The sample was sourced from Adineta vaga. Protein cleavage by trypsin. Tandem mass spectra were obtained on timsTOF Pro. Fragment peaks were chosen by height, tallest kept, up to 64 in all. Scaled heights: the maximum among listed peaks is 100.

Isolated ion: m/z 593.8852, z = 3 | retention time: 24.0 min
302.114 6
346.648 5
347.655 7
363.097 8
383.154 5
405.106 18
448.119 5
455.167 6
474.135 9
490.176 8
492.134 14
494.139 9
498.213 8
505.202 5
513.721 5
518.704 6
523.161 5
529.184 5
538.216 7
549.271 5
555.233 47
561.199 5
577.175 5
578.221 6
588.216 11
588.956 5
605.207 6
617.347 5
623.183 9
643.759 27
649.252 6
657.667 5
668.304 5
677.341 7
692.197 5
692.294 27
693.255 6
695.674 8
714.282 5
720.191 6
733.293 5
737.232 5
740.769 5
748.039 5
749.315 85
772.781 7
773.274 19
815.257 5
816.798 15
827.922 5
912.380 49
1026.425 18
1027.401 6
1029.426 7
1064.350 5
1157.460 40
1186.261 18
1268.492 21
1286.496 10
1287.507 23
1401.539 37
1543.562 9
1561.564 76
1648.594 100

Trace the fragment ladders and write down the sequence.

Precursor: m/z 593.8852; charge: 3+; neutral mass: 1778.634 Da.

y ions, from the C-terminus, starting at water plus a proton (19.018):
y ion 498.213: +479.195 = an unassigned stretch
y ion 555.233: +57.020 = G
y ion 692.294: +137.061 = H
y ion 749.315: +57.021 = G
y ion 912.380: +163.065 = Y
y ion 1026.425: +114.045 = N
y ion 1157.460: +131.035 = M
y ion 1286.496: +129.036 = E
y ion 1401.539: +115.043 = D
y ion 1561.564: +160.025 = C(+57.02)
y ion 1648.594: +87.030 = S
From the final y ion to the whole peptide (MH+): 131.05 = M

From a start of one proton (1.007), the b ions read from the N-terminal end:
b ion 494.139: +493.132 = an unassigned stretch
b ion 623.183: +129.044 = E

Reading, N- to C-terminus: MSC(+57.02)DEMNYGHG[479.195] (unresolved stretches are given as masses).

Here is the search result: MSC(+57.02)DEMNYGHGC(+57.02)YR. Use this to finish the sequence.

Gap 479.195 -> C(+57.02)YR (479.195)
The peptide's calculated mass is 1778.627 Da.

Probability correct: 99%
Labelled peaks:
y3 +C(+57.02)YR: 498.213
y4 +G: 555.233
y5 +H: 692.294
y5 2+: 346.648
y6 +G: 749.315
y7 +Y: 912.380
y8 +N: 1026.425
y8 2+: 513.721
y9 +M: 1157.460
y10 +E: 1286.496
y10 2+: 643.759
y11 +D: 1401.539
y12 +C(+57.02): 1561.564
y13 +S: 1648.594
b4: 494.139
b5 +E: 623.183
y4-NH3: 538.216
y8-NH3 2+: 505.202
y10-H2O: 1268.492
y12-H2O: 1543.562
y12-NH3 2+: 772.781
prec-NH3 3+: 588.216
internal SC(+57.02)D: 363.097
internal C(+57.02)DE: 405.106